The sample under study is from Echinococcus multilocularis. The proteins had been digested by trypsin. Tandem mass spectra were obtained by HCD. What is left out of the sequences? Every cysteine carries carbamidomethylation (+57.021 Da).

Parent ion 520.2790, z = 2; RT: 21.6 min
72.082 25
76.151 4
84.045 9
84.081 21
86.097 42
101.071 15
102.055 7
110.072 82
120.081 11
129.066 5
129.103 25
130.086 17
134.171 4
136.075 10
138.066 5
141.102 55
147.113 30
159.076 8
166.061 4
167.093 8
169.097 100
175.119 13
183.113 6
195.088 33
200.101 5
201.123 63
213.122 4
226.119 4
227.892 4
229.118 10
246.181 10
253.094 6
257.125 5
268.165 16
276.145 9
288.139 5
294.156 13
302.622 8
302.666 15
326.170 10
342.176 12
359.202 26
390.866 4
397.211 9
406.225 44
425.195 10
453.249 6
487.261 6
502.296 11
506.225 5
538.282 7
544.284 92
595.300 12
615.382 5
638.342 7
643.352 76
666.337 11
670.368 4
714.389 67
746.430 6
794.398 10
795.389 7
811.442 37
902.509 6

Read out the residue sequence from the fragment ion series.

Neutral precursor mass: 1038.543 Da, from m/z 520.2790 at charge 2+.

y-ion series, C-terminus onward, starting at 19.018 (water plus a proton):
y1 175.119: +156.101 = R
y3 359.202: +184.083 = possibly P + S
y4 487.261: +128.059 = Q
y5 544.284: +57.023 = G
y6 643.352: +99.068 = V
y7 714.389: +71.037 = A
y8 811.442: +97.053 = P
Last y -> MH+ (whole peptide): 228.11 = possibly D + L/I, or E + V, or M + P

b series from the N-terminal end, starting value H+ (1.007):
b2 229.118: +228.111 = possibly D + L/I, or E + V, or M + P
b3 326.170: +97.052 = P
b4 397.211: +71.041 = A

These steps get as far as (228.111 Da)PAVGQ(184.083 Da)R, leaving the gaps open.

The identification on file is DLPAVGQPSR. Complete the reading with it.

The gap of 228.111 is DL, calculated 228.111.
The gap of 184.083 is PS, calculated 184.085.
Peptide mass: 1038.546 Da (calculated).

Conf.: 99%
Annotated peaks: [(169.097, "internal PA"), (544.284, "y5+"), (643.352, "y6+"), (714.389, "y7+"), (201.123, "a2+"), (141.102, "internal PA-CO"), (406.225, "y8++"), (86.097, "immonium L/I"), (811.442, "y8+"), (359.202, "y3+"), (72.082, "immonium V"), (268.165, "internal PAV"), (101.071, "immonium Q"), (175.119, "y1+"), (342.176, "y3-NH3+"), (326.170, "b3+"), (229.118, "b2+"), (84.045, "immonium Q-NH3"), (397.211, "b4+"), (453.249, "internal PAVGQ"), (487.261, "y4+"), (226.119, "internal QP")]
Probably mixed in: HGVMIGAQVK [z=2] - y1+ 147.113, b2+ 195.088, y2+ 246.181, b3+ 294.156, b4+ 425.195, y5+ 502.296, b5+ 538.282, b6+ 595.300, y6+ 615.382, b7+ 666.337, b8+ 794.398, y9+ 902.509